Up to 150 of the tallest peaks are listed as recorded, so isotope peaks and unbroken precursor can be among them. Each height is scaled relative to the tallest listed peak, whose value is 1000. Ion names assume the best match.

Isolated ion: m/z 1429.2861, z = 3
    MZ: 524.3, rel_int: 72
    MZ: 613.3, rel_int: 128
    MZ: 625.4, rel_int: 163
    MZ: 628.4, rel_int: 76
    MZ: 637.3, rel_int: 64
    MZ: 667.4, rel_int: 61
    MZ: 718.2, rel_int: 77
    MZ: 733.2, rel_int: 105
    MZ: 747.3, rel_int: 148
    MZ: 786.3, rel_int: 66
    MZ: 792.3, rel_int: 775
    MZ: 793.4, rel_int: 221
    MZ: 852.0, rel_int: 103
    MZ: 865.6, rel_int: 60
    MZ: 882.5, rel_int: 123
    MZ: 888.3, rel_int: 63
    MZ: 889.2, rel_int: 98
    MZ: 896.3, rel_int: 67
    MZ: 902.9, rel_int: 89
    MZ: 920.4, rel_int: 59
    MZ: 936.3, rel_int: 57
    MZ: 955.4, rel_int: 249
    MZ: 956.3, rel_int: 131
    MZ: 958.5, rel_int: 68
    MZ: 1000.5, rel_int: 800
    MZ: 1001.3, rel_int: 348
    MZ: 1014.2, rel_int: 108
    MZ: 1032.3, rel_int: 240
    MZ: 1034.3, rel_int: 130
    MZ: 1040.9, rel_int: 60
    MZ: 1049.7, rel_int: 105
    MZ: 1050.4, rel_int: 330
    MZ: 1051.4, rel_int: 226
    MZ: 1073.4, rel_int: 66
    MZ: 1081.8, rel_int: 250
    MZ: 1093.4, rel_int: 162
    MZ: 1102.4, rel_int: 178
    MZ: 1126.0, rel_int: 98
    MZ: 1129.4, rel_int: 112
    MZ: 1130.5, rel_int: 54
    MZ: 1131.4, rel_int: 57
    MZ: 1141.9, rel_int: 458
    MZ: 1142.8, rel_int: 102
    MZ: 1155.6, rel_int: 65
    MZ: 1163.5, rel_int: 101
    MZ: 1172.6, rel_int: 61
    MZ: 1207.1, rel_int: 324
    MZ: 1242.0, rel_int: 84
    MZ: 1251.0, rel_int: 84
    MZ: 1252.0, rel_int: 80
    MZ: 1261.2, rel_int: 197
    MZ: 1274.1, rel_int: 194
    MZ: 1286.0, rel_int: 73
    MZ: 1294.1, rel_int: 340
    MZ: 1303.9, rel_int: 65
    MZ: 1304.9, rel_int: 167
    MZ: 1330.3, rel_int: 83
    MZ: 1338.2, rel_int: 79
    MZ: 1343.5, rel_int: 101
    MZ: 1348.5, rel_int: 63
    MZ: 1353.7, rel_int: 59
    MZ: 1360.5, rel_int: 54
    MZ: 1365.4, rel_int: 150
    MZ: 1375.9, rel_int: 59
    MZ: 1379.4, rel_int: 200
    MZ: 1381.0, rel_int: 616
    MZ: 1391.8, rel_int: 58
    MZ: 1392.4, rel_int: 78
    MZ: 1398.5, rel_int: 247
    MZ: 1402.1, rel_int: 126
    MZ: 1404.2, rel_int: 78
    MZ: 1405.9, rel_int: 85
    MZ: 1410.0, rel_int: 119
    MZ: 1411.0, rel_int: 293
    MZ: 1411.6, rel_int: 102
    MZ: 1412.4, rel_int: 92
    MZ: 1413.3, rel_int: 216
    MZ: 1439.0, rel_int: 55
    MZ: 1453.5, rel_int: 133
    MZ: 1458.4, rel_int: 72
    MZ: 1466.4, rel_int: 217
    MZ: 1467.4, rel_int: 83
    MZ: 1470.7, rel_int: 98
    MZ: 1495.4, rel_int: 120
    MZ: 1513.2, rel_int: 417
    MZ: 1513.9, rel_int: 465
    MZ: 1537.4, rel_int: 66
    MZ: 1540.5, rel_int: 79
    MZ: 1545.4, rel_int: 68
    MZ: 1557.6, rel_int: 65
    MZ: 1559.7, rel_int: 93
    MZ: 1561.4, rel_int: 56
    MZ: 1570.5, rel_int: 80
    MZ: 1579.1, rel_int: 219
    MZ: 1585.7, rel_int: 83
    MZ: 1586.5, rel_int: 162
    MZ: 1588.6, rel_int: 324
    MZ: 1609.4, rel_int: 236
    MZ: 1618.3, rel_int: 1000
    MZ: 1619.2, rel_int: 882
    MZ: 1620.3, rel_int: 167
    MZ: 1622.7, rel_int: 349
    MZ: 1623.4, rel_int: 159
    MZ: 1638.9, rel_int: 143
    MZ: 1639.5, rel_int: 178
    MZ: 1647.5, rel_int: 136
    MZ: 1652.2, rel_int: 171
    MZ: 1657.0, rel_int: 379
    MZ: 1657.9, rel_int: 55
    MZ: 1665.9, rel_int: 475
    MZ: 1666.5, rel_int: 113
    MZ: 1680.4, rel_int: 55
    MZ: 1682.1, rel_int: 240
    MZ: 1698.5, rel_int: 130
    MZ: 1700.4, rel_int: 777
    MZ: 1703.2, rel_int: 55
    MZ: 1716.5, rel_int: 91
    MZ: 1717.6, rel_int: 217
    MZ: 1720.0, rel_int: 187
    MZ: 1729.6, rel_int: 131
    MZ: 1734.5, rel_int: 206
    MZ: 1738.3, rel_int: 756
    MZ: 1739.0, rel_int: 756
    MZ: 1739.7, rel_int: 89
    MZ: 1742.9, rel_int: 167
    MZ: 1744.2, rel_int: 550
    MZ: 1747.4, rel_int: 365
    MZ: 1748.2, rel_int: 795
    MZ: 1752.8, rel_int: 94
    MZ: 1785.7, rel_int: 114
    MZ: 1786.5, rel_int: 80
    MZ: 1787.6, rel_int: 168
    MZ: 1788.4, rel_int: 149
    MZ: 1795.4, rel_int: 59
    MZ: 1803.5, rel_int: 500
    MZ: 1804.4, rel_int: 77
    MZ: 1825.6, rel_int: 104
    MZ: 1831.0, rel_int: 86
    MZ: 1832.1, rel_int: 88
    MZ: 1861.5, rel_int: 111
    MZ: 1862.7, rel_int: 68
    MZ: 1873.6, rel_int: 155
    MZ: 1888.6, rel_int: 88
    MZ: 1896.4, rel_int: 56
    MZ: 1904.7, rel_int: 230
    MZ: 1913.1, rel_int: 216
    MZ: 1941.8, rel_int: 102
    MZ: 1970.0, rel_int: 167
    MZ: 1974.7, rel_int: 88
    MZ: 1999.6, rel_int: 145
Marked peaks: b6+ = 637.3; y7+ = 792.3; y7+ isotope = 793.4; y8+ = 955.4; y8+ isotope = 956.3; y18++ = 1000.5; b9-H2O+ = 1032.3; b9+ = 1050.4; b9+ isotope = 1051.4; y19++ = 1081.8; y10+ = 1129.4; y10+ isotope = 1130.5; y21++ = 1207.1; y22++ = 1251.0; y23++ = 1294.1; y12+ = 1379.4; y27++ = 1513.2; y29++ = 1618.3; b30++ = 1665.9; y15+ = 1716.5; b31-H2O++ = 1738.3; b31++ = 1747.4; b16+ = 1785.7; b16+ isotope = 1786.5; y16+ = 1803.5; y16+ isotope = 1804.4; b34++ = 1913.1; b35++ = 1970.0
Top candidate: TPYTSSYSYPISTSYSSYSYPVSSYSSYSSYPAYNDGR picked at isotope +1 - 0.85
Mods: none
Molecular formula: C194H262N42O69
Bond coverage: 16 of 37
From protein: Cuticular protein (BEMITA_LOCUS11999, A0A9P0F5W7)
Location: 30-67
Precursor neutral mass: 4284.836 Da (M+1 peak)
Order not fixed by the main ion series: T1-S6, Y7-Y9, P10-I11, S12-Y15, Y18-S19, P21-V22, S24-S26, S27-Y28, P32-Y34, D36-R38

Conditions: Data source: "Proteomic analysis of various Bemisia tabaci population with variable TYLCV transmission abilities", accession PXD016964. Organism(s): Bemisia tabaci. Experimental condition: material: whole adult insects; medium: cotton seedlings. The sample was digested using trypsin. MS used: LTQ Orbitrap Velos. Fragment m/z values are accurate only to about 0.5.